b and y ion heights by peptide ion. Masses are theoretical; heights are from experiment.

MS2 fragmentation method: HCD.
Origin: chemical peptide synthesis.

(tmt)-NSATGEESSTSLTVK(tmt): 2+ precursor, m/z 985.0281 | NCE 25
344.213[26] (b1)
376.276[100] (y1)
431.245[24] (b2)
475.344[21] (y2)
502.282[34] (b3)
576.392[34] (y3)
603.330[28] (b4)
689.476[12] (y4)
776.508[12] (y5)
789.394[24] (b6)
877.556[15] (y6)
918.437[43] (b7)
964.588[22] (y7)
1005.469[12] (b8)
1051.620[28] (y8)
1180.662[22] (y9)
1193.548[10] (b10)
1280.580[14] (b11)
1366.726[25] (y11)
1393.664[27] (b12)
1467.774[27] (y12)
1494.712[12] (b13)
1593.781[43] (b14)
1625.843[14] (y14)

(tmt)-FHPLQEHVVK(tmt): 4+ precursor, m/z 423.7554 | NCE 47
257.652[11] (b2(2+))
306.179[10] (b3(2+))
356.239[2] (y4(2+))
362.721[5] (b4(2+))
376.276[83] (y1)
377.239[93] (b1)
426.750[7] (b5(2+))
475.344[81] (y2)
514.298[100] (b2)
574.413[22] (y3)
611.350[4] (b3)
711.471[3] (y4)
724.434[6] (b4)
852.493[3] (b5)
981.536[1] (b6)

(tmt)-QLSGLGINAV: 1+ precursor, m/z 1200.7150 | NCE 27
303.166[2] (y3)
358.229[33] (b1)
471.313[45] (b2)
473.272[1] (y5)
558.345[48] (b3)
586.356[2] (y6)
615.366[29] (b4)
643.377[3] (y7)
728.450[83] (b5)
730.409[5] (y8)
785.472[61] (b6)
843.493[9] (y9)
898.556[100] (b7)
1012.599[58] (b8)
1083.636[64] (b9)

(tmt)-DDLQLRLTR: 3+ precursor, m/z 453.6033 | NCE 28
175.119[18] (y1)
276.167[5] (y2)
345.197[8] (b1)
389.251[13] (y3)
450.293[100] (y7(2+))
460.224[55] (b2)
485.780[5] (b6(2+))
507.806[13] (y8(2+))
573.308[11] (b3)
592.845[8] (b8(2+))
701.367[5] (b4)

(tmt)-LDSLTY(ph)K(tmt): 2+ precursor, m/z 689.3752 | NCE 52
343.254[36] (b1)
376.276[34] (y1)
458.281[100] (b2)
545.313[40] (b3)
619.305[6] (y2)
658.397[9] (b4)
720.353[5] (y3)
759.445[3] (b5)
920.469[1] (y5)

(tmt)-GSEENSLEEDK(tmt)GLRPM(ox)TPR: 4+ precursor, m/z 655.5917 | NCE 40
175.119[36] (y1)
272.172[65] (y2)
287.192[12] (b1)
309.157[3] (y5(2+))
373.219[15] (y3)
374.224[25] (b2)
434.262[29] (y9(3+))
472.261[1] (y8(2+))
472.605[6] (y10(3+))
503.266[75] (b3)
515.619[3] (y11(3+))
596.328[1] (y13(3+))
617.308[12] (y5)
625.338[3] (y14(3+))
632.309[100] (b4)
650.890[7] (y9(2+))
668.353[18] (b14(3+))
708.403[3] (y10(2+))
746.352[69] (b5)
772.924[3] (y11(2+))
773.409[3] (y6)
815.749[4] (b18(3+))
833.384[69] (b6)
837.446[6] (y12(2+))
838.923[7] (b11(2+))
867.433[14] (b12(2+))
923.975[18] (b13(2+))
946.468[21] (b7)
994.525[3] (y15(2+))
1050.552[3] (b15(2+))
1075.510[22] (b8)
1123.568[10] (y17(2+))
1124.070[4] (b16(2+))
1204.553[10] (b9)
1319.580[44] (b10)

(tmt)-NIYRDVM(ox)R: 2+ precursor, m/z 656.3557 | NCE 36
175.119[76] (y1)
344.213[18] (b1)
388.734[2] (b4(2+))
421.223[25] (y3)
446.248[26] (b5(2+))
457.297[20] (b2)
495.782[10] (b6(2+))
536.250[3] (y4)
569.300[10] (b7(2+))
620.361[16] (b3)
692.351[2] (y5)
776.462[12] (b4)
891.489[100] (b5)
990.557[7] (b6)
1137.592[11] (b7)

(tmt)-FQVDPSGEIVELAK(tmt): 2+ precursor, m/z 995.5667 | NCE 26
376.276[13] (y1)
377.239[9] (b1)
447.313[10] (y2)
505.297[11] (b2)
560.397[9] (y3)
604.366[13] (b3)
689.440[7] (y4)
719.393[100] (b4)
788.508[5] (y5)
807.451[1] (y13(2+))
901.592[4] (y6)
903.477[2] (b6)
960.499[1] (b7)
1087.656[2] (y8)
1089.541[4] (b8)
1174.688[2] (y9)
1202.625[3] (b9)
1271.741[73] (y10)
1301.694[4] (b10)
1386.768[11] (y11)
1430.736[5] (b11)
1485.836[5] (y12)
1543.821[4] (b12)
1613.895[4] (y13)
1614.858[5] (b13)

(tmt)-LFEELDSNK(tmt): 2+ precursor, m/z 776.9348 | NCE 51
343.254[100] (b1)
376.276[19] (y1)
490.323[40] (b2)
577.351[11] (y3)
619.365[28] (b3)
692.378[2] (y4)
748.408[11] (b4)
861.492[1] (b5)
976.519[2] (b6)

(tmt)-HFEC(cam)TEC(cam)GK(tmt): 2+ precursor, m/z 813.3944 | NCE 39
367.229[100] (b1)
376.276[13] (y1)
433.297[28] (y2)
514.298[34] (b2)
593.328[57] (y3)
643.340[39] (b3)
722.370[28] (y4)
803.371[17] (b4)
823.418[35] (y5)
983.449[30] (y6)
1033.461[21] (b6)
1112.491[28] (y7)
1259.560[60] (y8)

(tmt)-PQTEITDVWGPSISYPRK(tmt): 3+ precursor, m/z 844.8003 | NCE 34
315.218[12] (y3(2+))
376.276[41] (y1)
396.750[6] (y4(2+))
455.282[24] (b2)
556.329[18] (b3)
588.851[53] (y8(2+))
617.361[65] (y9(2+))
629.430[12] (y3)
685.372[47] (b4)
710.401[41] (y10(2+))
759.935[100] (y11(2+))
798.456[24] (b5)
817.449[18] (y12(2+))
867.972[18] (y13(2+))
879.525[18] (y5)
899.504[12] (b6)
924.514[12] (y14(2+))
989.036[6] (y15(2+))
1014.531[82] (b7)
1039.560[12] (y16(2+))
1113.599[35] (b8)
1176.694[18] (y8)
1233.715[29] (y9)
1299.678[12] (b9)
1356.700[12] (b10)
1419.795[12] (y10)

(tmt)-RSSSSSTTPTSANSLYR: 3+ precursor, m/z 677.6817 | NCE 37
175.119[15] (y1)
193.639[2] (b1(2+))
280.671[1] (b3(2+))
324.187[2] (b4(2+))
338.182[4] (y2)
367.703[4] (b5(2+))
386.271[2] (b1)
411.219[13] (b6(2+))
451.266[5] (y3)
456.233[1] (y8(2+))
461.743[33] (b7(2+))
504.759[34] (y9(2+))
512.267[44] (b8(2+))
538.298[10] (y4)
555.283[2] (y10(2+))
560.793[2] (b9(2+))
611.317[9] (b10(2+))
647.367[2] (b4)
652.341[17] (y5)
654.833[5] (b11(2+))
690.352[5] (b12(2+))
723.378[17] (y6)
734.399[3] (b5)
747.373[8] (b13(2+))
790.889[6] (b14(2+))
810.410[46] (y7)
821.431[7] (b6)
847.431[2] (b15(2+))
911.458[41] (y8)
922.479[11] (b7)
928.963[2] (b16(2+))
1008.511[100] (y9)
1023.527[14] (b8)
1109.559[5] (y10)
1210.606[2] (y11)

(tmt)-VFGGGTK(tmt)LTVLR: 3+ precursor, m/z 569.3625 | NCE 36
175.119[83] (y1)
288.203[5] (y2)
329.239[42] (b1)
387.271[3] (y3)
476.307[11] (b2)
479.834[3] (y6(2+))
488.319[5] (y4)
530.358[2] (y7(2+))
533.328[5] (b3)
553.342[39] (b7(2+))
558.869[3] (y8(2+))
587.379[6] (y9(2+))
590.350[4] (b4)
601.403[6] (y5)
609.884[23] (b8(2+))
615.890[27] (y10(2+))
647.371[5] (b5)
660.408[56] (b9(2+))
689.424[100] (y11(2+))
709.942[53] (b10(2+))
748.419[3] (b6)
766.484[44] (b11(2+))
1173.752[2] (y9)
1230.773[5] (y10)
1319.809[3] (b9)
1377.842[6] (y11)

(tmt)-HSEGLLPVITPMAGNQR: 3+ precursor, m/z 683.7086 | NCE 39
175.119[14] (y1)
227.634[1] (b2(2+))
292.156[2] (b3(2+))
303.178[3] (y2)
320.666[24] (b4(2+))
367.229[21] (b1)
377.208[23] (b5(2+))
387.190[17] (y7(2+))
417.220[2] (y3)
433.750[21] (b6(2+))
437.714[2] (y8(2+))
454.261[7] (b2)
474.242[12] (y4)
482.277[12] (b7(2+))
531.811[1] (b8(2+))
545.279[25] (y5)
583.304[15] (b3)
640.325[64] (b4)
676.320[20] (y6)
753.409[94] (b5)
773.372[100] (y7)
866.493[75] (b6)
874.420[37] (y8)
963.546[3] (b7)
987.504[29] (y9)
1062.615[8] (b8)
1086.572[8] (y10)
1183.625[22] (y11)